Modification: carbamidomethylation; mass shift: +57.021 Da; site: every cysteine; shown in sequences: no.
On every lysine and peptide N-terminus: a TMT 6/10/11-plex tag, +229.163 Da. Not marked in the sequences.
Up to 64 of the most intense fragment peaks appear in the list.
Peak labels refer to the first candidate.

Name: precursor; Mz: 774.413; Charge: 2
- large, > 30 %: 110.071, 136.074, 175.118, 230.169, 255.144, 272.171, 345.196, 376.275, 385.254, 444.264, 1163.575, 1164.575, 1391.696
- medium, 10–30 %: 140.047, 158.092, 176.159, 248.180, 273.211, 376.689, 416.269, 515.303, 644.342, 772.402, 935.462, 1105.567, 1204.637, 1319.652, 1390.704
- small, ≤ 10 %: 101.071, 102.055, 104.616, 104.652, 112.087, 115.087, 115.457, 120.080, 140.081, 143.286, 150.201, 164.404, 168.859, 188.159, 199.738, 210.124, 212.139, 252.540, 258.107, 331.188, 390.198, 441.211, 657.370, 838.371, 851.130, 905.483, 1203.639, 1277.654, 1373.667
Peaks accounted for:
101.07,imm(Q)
102.06,imm(E)
112.09,imm(R-NH3)
136.07,imm(Y)
158.09,y1-NH3+
175.12,y1+
230.17,cleaved tag
255.14,y2-NH3+
258.11,internal EQ
272.17,y2+
345.20,b1+
385.25,y3+
416.27,a2+
444.26,b2+
515.30,b3+
644.34,b4+
772.40,b5+
935.46,b6+
1163.58,b8+
1203.64,y10+
Assignment: DVAEQYLDIPR
Confidence: 0.99
PTMs: only the fixed ones; Elemental formula: C66[13C]4H111N16[15N]O22; Calculated monoisotopic mass: 1546.8194 Da; Bond coverage: 9 of 10; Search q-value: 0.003; Protein match: Alpha actinin (NEMVEDRAFT_v1g206855, A7S4X0); Protein's organism: Nematostella vectensis; Observed mass: 1546.811 Da

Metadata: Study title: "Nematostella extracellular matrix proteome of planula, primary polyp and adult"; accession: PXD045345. Sample organism: Nematostella vectensis. Sample details: material: decellularized mesoglea (extracellular matrix). Digestion: trypsin. Instrument for these spectra: Q Exactive.